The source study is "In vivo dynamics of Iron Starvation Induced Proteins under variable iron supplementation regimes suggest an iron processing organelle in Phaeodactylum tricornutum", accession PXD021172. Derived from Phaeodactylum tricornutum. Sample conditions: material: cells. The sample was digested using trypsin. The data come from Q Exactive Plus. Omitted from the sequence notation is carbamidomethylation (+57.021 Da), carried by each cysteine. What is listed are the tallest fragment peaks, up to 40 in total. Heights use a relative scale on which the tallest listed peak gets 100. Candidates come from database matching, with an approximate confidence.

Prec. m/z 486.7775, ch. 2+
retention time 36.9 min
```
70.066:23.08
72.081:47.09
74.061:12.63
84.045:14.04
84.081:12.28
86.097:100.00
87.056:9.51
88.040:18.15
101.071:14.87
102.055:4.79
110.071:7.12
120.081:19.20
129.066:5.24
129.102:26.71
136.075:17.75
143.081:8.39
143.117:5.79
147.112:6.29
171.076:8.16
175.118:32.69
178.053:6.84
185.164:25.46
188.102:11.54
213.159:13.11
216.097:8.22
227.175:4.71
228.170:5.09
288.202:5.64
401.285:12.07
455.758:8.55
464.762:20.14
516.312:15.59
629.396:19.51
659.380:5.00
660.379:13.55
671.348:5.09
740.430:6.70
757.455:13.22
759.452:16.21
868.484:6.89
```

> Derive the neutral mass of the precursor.
971.540 Da, i.e. (m/z − 1.00728) × 2.

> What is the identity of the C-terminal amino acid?
Arginine [R].

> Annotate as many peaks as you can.
86.097 imm L/I | 175.118 y1 | 629.396 y5 | 88.040 imm D | 516.312 y4 | 101.071 imm Q | 84.045 imm Q-NH3 | 757.455 y6 | 74.061 imm T | 401.285 y3 | 188.102 a2 | 87.056 a1 | 216.097 b2 | 740.430 y6-NH3 | 288.202 y2

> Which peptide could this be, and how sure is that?
NTQLDLIR, 99%

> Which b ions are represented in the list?
b2.

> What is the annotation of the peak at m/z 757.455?
m/z 757.455 corresponds to y6, i.e. the last 6 residues (QLDLIR), charge 1+.

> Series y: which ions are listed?
y1, y2, y3, y4, y5 and y6.